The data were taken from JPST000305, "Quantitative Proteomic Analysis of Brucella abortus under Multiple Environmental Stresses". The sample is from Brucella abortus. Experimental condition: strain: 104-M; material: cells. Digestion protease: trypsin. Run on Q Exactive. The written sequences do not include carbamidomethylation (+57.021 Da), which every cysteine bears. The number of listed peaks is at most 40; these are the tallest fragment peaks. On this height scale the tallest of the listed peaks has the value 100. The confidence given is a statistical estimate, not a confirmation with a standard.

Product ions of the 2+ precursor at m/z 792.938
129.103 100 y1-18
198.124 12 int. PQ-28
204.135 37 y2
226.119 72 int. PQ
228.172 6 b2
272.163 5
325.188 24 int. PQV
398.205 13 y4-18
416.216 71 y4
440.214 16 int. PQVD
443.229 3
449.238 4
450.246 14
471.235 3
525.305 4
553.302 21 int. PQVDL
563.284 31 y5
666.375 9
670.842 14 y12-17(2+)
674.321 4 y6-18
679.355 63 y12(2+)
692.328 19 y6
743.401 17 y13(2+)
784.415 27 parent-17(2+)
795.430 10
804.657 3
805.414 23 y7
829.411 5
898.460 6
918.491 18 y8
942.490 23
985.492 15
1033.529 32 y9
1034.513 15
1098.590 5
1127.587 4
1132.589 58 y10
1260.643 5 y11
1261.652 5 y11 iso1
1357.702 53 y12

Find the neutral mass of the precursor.
Neutral mass: 1583.861 Da; formula: (m/z − 1.00728) × 2.

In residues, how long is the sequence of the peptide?
Its length is 14 residues.

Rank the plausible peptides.
VKPQVDLIEFPDGK
How sure: very high

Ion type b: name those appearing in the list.
b2.